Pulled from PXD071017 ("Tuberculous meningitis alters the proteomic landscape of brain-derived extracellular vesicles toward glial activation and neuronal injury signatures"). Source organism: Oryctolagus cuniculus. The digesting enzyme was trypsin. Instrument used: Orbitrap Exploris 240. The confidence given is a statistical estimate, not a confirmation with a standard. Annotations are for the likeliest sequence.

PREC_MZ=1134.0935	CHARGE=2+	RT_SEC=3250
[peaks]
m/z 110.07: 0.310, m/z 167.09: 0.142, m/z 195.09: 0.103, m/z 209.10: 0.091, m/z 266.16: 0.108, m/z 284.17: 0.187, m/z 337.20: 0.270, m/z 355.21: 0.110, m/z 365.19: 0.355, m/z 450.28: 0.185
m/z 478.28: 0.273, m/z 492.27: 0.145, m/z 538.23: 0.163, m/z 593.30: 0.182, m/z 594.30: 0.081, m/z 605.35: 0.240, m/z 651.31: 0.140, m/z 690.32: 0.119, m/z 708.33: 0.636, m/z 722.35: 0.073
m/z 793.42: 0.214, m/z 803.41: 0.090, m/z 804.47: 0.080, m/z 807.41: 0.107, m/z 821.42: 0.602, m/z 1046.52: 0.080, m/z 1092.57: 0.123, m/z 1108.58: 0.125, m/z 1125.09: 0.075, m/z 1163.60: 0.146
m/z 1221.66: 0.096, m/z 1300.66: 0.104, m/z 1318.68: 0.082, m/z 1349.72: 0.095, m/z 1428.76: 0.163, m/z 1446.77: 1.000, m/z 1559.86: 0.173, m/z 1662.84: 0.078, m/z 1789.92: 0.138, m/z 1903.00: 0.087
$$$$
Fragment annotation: y2 +HK (284.17), y3 +A (355.21), y4 +H (492.27), y5 +L (605.35), y7 +SD (807.41), y10 +STL (1108.58), y11 +L (1221.66), y13 +GA (1349.72), y14 +P (1446.77), y15 +L (1559.86), y17 +DD (1789.92), y18 +L (1903.00), b4 (365.19), b5 +L (478.28), b6 +D (593.30), b7 +D (708.33), b8 +L (821.42), b11 +PGA (1046.52), b17 (1662.84), y2-H2O (266.16), y3-H2O (337.20), y14-H2O (1428.76), b7-H2O (690.32), b8-H2O (803.41), a5 (450.28), a8 (793.42), precursor-H2O++ (1125.09), int GH-CO (167.09), int GH (195.09), int HA (209.10), immonium H (110.07)
Suggested sequence: AVGHLDDLPGALSTLSDLHAHK
Est. probability: 0.99
Close rivals: none
Theoretical neutral mass: 2266.1706 Da
Error: +0.8 ppm
Matched intensity: 87%
Cleavages seen: 13 of 21
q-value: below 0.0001
Precursor neutral mass: 2266.172 Da
Order not shown by the fragments: A1-H4, G10-A11, S13-L15, S16-D17, H21-K22